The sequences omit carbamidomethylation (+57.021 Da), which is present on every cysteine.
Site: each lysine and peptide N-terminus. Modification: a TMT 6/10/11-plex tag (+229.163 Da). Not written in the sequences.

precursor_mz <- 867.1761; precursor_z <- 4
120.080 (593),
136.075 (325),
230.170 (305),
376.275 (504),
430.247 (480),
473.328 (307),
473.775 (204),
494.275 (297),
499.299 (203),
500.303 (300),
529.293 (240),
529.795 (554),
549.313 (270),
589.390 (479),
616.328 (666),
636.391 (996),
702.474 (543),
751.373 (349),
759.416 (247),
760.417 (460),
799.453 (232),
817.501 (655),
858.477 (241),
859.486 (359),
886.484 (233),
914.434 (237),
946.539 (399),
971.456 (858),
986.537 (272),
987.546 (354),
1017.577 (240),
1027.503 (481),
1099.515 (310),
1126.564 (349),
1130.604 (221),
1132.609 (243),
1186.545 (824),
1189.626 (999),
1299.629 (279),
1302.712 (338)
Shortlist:
1. EWAPGAEGVFLTGDFNDWNPFSYPYK - 90%
Modifications: only the fixed ones; Molecular formula: C160[13C]8H227N33[15N]2O45; Theoretical neutral mass: 3464.6759 Da; Explained intensity: 30%; Bond coverage: 8 of 25; Protein match: 1,4-alpha-glucan-branching enzyme (GBE1, Q6T308); Neutral mass: 3464.675 Da
Peak assignments:
- 636.39: y3
- 616.33: b3
- 120.08: immonium F
- 376.28: y1
- 1027.50: b8
- 1126.56: b9
- 136.08: immonium Y
- 230.17: whole tag
- 886.48: y5
- 799.45: y4
- 1130.60: y7

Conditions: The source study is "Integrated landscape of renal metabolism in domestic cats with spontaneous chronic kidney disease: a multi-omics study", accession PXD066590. Taxon: Felis catus. Proteolysis: trypsin. Instrument used: Orbitrap Fusion Lumos.